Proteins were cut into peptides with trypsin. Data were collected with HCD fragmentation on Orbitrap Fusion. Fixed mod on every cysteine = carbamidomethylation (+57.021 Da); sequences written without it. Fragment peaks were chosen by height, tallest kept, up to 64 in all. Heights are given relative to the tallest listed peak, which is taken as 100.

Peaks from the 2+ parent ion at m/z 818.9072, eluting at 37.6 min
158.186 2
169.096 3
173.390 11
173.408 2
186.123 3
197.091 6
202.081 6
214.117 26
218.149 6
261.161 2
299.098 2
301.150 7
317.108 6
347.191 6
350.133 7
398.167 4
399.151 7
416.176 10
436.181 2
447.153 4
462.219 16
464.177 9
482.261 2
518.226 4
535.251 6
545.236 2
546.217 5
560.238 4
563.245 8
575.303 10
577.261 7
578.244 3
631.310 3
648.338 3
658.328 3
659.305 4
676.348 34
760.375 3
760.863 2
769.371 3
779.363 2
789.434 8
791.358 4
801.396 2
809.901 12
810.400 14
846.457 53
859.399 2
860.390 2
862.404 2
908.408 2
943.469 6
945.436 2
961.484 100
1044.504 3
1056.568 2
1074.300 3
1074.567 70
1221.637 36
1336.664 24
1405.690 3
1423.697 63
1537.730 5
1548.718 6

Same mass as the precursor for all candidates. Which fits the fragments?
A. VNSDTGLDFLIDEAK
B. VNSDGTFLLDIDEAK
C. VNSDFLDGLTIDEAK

Answer: C
How many b and y ions match? 12 for A, 12 for B and 19 for C.

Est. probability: 0.99
Identified fragments: y2+ +AK (218.15) | y3+ +E (347.19) | y4+ +D (462.22) | y5+ +I (575.30) | y6+ +T (676.35) | y7+ +L (789.43) | y8+ +G (846.46) | y9+ +D (961.48) | y10+ +L (1074.57) | y11+ +F (1221.64) | y12+ +D (1336.66) | y13+ +S (1423.70) | y14+ +N (1537.73) | y14++ (769.37) | b2+ +VN (214.12) | b3+ +S (301.15) | b4+ +D (416.18) | b5+ +F (563.25) | b7+ +LD (791.36) | y10-H2O+ (1056.57) | y13-H2O+ (1405.69) | y14-H2O++ (760.38) | y14-NH3++ (760.86) | b2-NH3+ (197.09) | b4-H2O+ (398.17) | b4-NH3+ (399.15) | b5-H2O+ (545.24) | b5-NH3+ (546.22) | b6-NH3+ (659.31) | b10-H2O+ (1044.50) | a2+ (186.12) | a5+ (535.25) | precursor-H2O++ (809.90) | precursor-NH3++ (810.40) | NS internal (202.08) | FL internal (261.16) | NSD-H2O internal (299.10) | NSD internal (317.11) | SDF internal (350.13) | NSDF internal (464.18)